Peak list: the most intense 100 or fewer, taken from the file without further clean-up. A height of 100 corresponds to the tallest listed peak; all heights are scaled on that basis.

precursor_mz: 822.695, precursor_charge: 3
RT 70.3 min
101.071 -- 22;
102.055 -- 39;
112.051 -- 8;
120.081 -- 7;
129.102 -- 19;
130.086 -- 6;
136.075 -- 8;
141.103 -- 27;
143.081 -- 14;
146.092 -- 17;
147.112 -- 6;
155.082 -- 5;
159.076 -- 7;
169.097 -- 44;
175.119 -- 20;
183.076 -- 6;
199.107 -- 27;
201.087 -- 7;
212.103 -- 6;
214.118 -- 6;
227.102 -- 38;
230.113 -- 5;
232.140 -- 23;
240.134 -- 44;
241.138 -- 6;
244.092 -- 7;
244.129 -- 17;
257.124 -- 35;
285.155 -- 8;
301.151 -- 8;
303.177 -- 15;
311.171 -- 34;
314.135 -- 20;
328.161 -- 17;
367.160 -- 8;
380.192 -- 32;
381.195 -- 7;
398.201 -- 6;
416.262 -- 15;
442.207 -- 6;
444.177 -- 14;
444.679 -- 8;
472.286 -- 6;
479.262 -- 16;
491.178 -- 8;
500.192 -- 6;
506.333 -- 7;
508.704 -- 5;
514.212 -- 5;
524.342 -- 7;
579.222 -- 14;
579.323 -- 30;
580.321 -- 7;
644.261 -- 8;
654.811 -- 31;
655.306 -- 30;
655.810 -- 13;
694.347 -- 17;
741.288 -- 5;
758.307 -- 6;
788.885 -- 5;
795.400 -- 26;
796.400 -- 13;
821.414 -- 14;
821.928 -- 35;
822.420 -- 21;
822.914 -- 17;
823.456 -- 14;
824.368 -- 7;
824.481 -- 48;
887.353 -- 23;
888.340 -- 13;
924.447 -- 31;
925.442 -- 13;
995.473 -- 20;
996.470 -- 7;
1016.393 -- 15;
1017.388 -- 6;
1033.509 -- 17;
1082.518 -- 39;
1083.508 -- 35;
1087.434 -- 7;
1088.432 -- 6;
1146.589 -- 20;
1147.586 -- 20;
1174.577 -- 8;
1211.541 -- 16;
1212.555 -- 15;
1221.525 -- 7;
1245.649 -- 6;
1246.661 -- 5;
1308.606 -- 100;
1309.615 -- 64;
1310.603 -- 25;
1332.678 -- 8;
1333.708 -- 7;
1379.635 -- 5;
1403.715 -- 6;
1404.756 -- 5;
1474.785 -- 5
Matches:
1. [+57.0215]-AQANSDNEEAAPESAETDYLAGR (likely, 70%)
2. other (long shot, 30%)
Ion assignments:
* 175.119 = y1
* 232.140 = y2
* 303.177 = y3
* 416.262 = y4
* 579.323 = y5
* 694.347 = y6
* 795.400 = y7
* 398.201 = y7++
* 924.447 = y8
* 995.473 = y9
* 1082.518 = y10
* 1211.541 = y11
* 1308.606 = y12
* 654.811 = y12++
* 1379.635 = y13
* 257.124 = b2
* 328.161 = b3
* 442.207 = b4
* 644.261 = b6
* 758.307 = b7
* 887.353 = b8
* 1016.393 = b9
* 1087.434 = b10
* 741.288 = b7-NH3
* 101.071 = a1
* 240.134 = int. AAP
* 314.135 = int. PES
* 514.212 = int. PESAE
* 102.055 = Imm-E
* 136.075 = Imm-Y
* 241.138 = int. AAP iso1
* 580.321 = y5 iso1
* 796.400 = y7 iso1
* 925.442 = y8 iso1
* 996.470 = y9 iso1
* 1017.388 = b9 iso1
* 1088.432 = b10 iso1
* 1212.555 = y11 iso1
* 1309.615 = y12 iso1

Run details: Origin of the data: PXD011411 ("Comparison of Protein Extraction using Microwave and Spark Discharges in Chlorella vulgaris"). The sample material stems from Chlorella vulgaris. The sample: material: whole cells; treatment: spark discharge; extract: pellet; time: directly processed. Protein digestion was performed with trypsin. Instrument used: Q Exactive. Fragmentation used: HCD.